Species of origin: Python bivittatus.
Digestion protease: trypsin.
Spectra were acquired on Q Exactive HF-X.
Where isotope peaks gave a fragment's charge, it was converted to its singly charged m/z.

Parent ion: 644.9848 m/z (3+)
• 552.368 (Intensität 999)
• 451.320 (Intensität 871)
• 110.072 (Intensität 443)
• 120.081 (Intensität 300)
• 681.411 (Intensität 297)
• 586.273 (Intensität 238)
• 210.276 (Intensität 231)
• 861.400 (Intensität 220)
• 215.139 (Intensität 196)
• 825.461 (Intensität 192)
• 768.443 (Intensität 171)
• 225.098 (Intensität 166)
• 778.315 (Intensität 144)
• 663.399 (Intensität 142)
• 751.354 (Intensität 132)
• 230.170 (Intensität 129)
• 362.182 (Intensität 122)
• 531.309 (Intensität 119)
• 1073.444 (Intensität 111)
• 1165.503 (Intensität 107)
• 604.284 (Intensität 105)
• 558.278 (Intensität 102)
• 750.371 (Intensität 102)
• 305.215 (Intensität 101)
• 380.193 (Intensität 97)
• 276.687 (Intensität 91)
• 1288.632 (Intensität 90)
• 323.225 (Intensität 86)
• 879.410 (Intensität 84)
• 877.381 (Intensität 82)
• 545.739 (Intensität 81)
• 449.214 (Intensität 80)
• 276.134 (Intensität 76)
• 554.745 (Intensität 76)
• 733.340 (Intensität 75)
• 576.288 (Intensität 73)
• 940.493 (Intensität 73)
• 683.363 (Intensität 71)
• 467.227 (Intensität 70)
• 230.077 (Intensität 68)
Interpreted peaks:
451.32 y(1) +K[+304.2071]
552.37 y(2) +T
276.69 y(2)^2+
681.41 y(3) +E
768.44 y(4) +S
825.46 y(5) +G
940.49 y(6) +D
380.19 b(3) +ELH
467.23 b(4) +S
604.28 b(5) +H
751.35 b(6) +F
879.41 b(7) +Q
554.75 b(9)^2+ +ND
1165.50 b(10) +G
663.40 y(3)-H2O
362.18 b(3)-H2O
449.21 b(4)-H2O
586.27 b(5)-H2O
733.34 b(6)-H2O
861.40 b(7)-H2O
545.74 b(9)-H2O^2+
215.14 a(2)
576.29 a(5)
225.10 internal-HS
230.08 internal-ND
276.13 internal-FQ
110.07 immonium H
120.08 immonium F
305.22 intact tag
Proposed peptide: ELHSHFQNDGSETK[+304.2071] [99%]
Theoretical neutral mass: 1931.9298 Da
Error: +1.4 ppm
Intensity explained: 82%
Backbone bonds with an ion: 11 of 13
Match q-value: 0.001
Neutral mass: 1931.933 Da
Residues the ladder does not order: E1-H3